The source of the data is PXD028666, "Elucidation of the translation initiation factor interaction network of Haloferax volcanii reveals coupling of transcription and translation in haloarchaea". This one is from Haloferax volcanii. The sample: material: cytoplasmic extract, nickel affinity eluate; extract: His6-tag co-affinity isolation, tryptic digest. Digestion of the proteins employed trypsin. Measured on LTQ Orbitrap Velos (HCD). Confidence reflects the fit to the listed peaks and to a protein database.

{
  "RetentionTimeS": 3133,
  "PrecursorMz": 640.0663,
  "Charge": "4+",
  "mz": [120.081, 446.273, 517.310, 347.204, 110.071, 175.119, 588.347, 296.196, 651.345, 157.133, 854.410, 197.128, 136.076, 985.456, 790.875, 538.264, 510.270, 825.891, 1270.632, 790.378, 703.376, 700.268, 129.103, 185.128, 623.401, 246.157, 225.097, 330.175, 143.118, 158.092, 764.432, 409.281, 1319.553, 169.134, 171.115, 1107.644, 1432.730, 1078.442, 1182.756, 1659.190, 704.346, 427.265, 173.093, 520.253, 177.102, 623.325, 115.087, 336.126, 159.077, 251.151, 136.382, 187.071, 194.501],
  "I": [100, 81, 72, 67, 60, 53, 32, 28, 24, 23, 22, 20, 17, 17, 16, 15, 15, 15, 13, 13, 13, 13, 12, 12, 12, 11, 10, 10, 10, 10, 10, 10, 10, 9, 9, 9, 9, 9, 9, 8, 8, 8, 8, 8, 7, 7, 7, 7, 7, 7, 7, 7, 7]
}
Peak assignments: 175.119 is y1 | 246.157 is y2 | 347.204 is y3 | 446.273 is y4 | 517.310 is y5 | 588.347 is y6 | 703.376 is y7 | 185.128 is b2 | 538.264 is b5 | 651.345 is b6 | 764.432 is b7 | 790.378 is b14^2 | 825.891 is b15^2 | 854.410 is b16^2 | 985.456 is b18^2 | 158.092 is y1-17 | 330.175 is y3-17 | 520.253 is b5-18 | 157.133 is a2 | 510.270 is a5 | 159.077 is int(DA-28) | 173.093 is int(TA) | 187.071 is int(DA) | 225.097 is int(SH) | 251.151 is int(HL) | 110.071 is imm(H) | 120.081 is imm(F) | 136.076 is imm(Y) | 790.875 is b14^2 M+1
Best candidate: ALESHLLQSQYHGDAGFDAAVTAR
Conf.: 99%
Other possibilities: nothing close
Molecular formula: C111H169N33O37
Monoisotopic mass: 2556.2357 Da
Bonds covered: 14 of 23
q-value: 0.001